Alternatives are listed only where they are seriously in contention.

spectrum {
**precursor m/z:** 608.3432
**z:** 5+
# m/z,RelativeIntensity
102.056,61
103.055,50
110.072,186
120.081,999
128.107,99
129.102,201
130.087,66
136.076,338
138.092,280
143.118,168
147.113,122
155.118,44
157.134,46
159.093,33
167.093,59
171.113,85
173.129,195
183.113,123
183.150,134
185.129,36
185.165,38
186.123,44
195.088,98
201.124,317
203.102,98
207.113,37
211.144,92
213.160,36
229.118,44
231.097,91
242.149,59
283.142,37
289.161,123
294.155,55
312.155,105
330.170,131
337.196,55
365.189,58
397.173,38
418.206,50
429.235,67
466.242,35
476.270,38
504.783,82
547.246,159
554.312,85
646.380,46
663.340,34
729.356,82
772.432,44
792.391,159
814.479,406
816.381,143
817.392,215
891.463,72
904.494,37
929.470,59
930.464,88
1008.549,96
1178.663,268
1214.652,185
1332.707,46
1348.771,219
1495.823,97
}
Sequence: VTEVLQTPDHVLPLFGLAVGHPANLSGKK - 90%
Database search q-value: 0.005
Protein: FMN reductase (NADPH) (nfrA1, P39605)
Taxon: Bacillus subtilis
Measured neutral mass: 3036.680 Da
Stretches of unproven order: V1-T2, L5-L12, P13-L14, G16-L17, P22-A23, N24-K28
Peak identities:
| m/z | ion |
|---|---|
| 102.06 | imm(E) |
| 110.07 | imm(H) |
| 120.08 | imm(F) |
| 129.10 | y1-H2O |
| 130.09 | y1-NH3 |
| 143.12 | internal GL-CO |
| 147.11 | y1 |
| 157.13 | internal LA-CO |
| 167.09 | internal GH-CO |
| 171.11 | internal GL |
| 173.13 | a2 |
| 183.11 | b2-H2O |
| 183.15 | internal LP-CO |
| 185.13 | internal LA |
| 185.17 | internal VL-CO |
| 186.12 | internal GK |
| 195.09 | internal GH |
| 201.12 | b2 |
| 203.10 | internal TE-CO |
| 211.14 | internal LP |
| 213.16 | internal VL |
| 229.12 | internal EV |
| 231.10 | internal TE |
| 242.15 | internal LQ |
| 283.14 | internal PAN |
| 294.16 | internal VGH |
| 312.16 | b3-H2O |
| 330.17 | b3 |
| 429.24 | b4 |
| 476.27 | y9²⁺ |
| 504.78 | y10²⁺ |
| 554.31 | y11²⁺ |
| 646.38 | y6 |
| 814.48 | y8 |
| 1008.55 | y10 |
| 1178.66 | y12 |
| 1332.71 | b12 |
| 1348.77 | y14 |
| 1495.82 | y15 |

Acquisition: Taxon: Bacillus subtilis subsp. subtilis str. 168. Proteins were cut into peptides with trypsin. Recorded on Q Exactive.